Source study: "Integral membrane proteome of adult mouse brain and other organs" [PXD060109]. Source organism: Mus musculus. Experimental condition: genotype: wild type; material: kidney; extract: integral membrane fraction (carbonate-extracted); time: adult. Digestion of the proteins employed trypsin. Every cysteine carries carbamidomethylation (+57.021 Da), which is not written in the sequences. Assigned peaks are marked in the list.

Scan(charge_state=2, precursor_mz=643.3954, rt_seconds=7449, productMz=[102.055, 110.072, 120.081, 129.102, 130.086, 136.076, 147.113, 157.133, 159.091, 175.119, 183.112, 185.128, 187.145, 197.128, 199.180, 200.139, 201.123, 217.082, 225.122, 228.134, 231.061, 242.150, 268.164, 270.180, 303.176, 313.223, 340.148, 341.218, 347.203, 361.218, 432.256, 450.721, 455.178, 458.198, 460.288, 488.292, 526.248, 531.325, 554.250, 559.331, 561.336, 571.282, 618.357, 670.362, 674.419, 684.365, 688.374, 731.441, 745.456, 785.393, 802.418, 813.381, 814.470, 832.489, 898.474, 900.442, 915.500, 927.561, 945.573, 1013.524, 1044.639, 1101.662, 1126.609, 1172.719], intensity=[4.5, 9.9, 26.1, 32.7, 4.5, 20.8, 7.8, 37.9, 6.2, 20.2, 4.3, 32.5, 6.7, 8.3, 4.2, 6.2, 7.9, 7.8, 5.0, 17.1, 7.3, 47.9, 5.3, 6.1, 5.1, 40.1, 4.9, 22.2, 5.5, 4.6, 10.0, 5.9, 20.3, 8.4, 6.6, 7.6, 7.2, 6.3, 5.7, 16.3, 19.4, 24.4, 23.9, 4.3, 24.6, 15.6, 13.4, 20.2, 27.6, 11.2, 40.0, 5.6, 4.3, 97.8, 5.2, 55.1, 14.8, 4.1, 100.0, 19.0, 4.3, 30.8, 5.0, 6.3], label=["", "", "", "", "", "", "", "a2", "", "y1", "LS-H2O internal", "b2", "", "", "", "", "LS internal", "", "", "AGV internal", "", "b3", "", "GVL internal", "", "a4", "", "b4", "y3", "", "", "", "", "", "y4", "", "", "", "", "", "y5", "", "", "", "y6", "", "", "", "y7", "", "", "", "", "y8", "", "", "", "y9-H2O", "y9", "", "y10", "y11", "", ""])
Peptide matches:
- LAGVLSALTLATR: 99%
Mods: none; Precursor error: -0.2 ppm; Explained intensity: 51%; Backbone bonds with an ion: 10 of 12; From protein: Solute carrier family 22 member 22 (Slc22a22, Q8R0S9); Location: 477-489; Stretches of unproven order: L1-A2, A11-T12